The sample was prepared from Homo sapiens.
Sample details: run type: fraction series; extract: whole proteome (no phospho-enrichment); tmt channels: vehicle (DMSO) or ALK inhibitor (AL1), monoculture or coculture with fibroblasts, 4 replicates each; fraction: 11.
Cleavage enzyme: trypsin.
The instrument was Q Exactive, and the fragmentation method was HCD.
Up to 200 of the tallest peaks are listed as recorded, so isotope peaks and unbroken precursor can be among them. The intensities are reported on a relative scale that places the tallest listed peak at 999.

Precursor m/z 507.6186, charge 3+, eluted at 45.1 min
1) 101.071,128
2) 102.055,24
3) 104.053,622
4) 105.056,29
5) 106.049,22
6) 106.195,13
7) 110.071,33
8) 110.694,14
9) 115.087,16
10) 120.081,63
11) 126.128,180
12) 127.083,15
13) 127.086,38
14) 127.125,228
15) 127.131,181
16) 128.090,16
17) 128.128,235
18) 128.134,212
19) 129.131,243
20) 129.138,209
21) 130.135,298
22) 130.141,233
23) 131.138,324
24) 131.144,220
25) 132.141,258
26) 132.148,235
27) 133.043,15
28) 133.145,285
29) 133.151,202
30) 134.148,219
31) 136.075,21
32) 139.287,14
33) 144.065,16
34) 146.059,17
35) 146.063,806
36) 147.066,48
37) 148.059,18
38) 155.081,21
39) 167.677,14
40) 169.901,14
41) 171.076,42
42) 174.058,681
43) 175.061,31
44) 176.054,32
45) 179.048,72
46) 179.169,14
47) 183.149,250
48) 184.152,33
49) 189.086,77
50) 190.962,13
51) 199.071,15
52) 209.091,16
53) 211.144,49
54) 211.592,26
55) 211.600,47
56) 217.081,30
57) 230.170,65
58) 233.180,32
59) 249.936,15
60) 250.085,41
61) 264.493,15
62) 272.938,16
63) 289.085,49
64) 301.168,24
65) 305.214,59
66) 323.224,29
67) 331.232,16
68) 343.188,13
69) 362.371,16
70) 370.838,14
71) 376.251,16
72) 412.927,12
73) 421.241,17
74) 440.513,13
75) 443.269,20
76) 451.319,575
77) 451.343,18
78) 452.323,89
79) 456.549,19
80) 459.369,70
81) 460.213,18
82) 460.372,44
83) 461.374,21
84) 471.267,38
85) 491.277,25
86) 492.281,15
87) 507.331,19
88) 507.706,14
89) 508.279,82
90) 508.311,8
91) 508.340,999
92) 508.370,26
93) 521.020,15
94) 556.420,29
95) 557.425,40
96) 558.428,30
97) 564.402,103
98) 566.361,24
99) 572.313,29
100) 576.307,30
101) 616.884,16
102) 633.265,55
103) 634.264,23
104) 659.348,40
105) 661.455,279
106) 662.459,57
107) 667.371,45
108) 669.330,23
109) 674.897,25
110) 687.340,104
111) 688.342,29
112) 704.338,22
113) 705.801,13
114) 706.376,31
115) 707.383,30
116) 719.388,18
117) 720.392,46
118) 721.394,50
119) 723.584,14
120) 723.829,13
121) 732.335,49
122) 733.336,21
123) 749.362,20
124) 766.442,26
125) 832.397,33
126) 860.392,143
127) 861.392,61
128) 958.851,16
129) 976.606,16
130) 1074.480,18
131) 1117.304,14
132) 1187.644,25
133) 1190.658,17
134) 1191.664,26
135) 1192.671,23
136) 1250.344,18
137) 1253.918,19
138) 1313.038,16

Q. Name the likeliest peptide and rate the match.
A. (+42.01)-MDTSRVQPIK(+304.21)
Estimated probability: 99%
Not ruled out: none

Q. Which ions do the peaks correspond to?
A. 101.07: imm. Q, 104.05: imm. M, 105.06: imm. M 13C, 126.13: reporter, 127.13: reporter, 127.13: reporter, 128.13: reporter, 128.13: reporter, 129.13: reporter, 129.14: reporter, 130.14: reporter, 130.14: reporter, 131.14: reporter, 131.14: reporter, 132.14: reporter, 132.15: reporter, 133.15: reporter, 133.15: reporter, 134.15: reporter, 146.06: a1, 147.07: a1 13C, 171.08: int TS-18, 174.06: b1, 175.06: b1 13C, 183.15: int PI-28, 184.15: int PI-28 13C, 189.09: int TS, 199.07: int DT-18, 211.14: int PI, 217.08: int DT, 289.09: b2, 305.21: cleaved tag, 331.23: y3^2, 451.32: y1, 452.32: y1 13C, 460.21: int DTSR, 471.27: int SRVQ, 564.40: y2, 566.36: y7^2, 616.88: y8^2, 633.27: b5, 634.26: b5 13C, 661.46: y3, 662.46: y3 13C, 704.34: a6, 732.34: b6, 733.34: b6 13C, 832.40: a7, 860.39: b7, 861.39: b7 13C

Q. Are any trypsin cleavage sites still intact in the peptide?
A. Yes; the enzyme missed 1, after R5.

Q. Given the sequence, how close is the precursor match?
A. Compared with the calculated m/z (507.6190), the error amounts to -0.9 ppm.